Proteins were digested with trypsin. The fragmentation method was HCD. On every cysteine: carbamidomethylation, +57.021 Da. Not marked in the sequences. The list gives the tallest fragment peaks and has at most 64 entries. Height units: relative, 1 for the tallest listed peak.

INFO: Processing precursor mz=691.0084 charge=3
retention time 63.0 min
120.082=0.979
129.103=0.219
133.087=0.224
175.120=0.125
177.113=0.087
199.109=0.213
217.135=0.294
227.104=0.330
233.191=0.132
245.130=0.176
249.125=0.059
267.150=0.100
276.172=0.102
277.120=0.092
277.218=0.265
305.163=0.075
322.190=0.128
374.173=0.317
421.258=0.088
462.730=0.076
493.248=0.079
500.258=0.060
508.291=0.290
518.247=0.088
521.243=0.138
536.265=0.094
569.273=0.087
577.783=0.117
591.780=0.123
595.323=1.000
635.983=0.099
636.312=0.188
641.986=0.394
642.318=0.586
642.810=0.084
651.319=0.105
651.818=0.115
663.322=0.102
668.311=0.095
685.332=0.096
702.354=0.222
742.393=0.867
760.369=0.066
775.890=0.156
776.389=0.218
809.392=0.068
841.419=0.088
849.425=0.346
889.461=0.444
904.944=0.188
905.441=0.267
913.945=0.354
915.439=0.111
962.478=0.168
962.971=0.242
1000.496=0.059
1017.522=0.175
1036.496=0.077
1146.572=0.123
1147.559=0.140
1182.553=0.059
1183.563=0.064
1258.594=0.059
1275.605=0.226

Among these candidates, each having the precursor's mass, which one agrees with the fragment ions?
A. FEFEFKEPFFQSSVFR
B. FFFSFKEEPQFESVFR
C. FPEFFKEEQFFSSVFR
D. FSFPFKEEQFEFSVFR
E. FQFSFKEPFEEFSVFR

Option C.

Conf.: 99%
Peak identities: 595.323 y5 | 120.082 imm F | 742.393 y6 | 642.318 y15+++ iso1 | 889.461 y7 | 641.986 y15+++ | 913.945 y14++ | 849.425 y13++ | 227.104 int PE | 374.173 b3 | 217.135 a2 | 508.291 y4 | 905.441 y14-H2O++ iso1 | 962.971 y15++ iso1 | 1275.605 y10 | 702.354 y11++ | 776.389 y12++ iso1 | 199.109 int PE-CO | 904.944 y14-H2O++ | 245.130 b2 | 1017.522 y8 | 962.478 y15++ | 775.890 y12++ | 521.243 b4 | 322.190 y2 | 175.120 y1 | 591.780 b9++ | 1146.572 y9 | 276.172 int FK | 685.332 precursor-NH3+++ | 668.311 b5 | 277.120 int EF | 421.258 y3 | 493.248 a4 | 305.163 y2-NH3 | 1183.563 b9 iso1 | 500.258 y8-H2O++ | 1182.553 b9 | 1000.496 y8-NH3 | 249.125 int EF-CO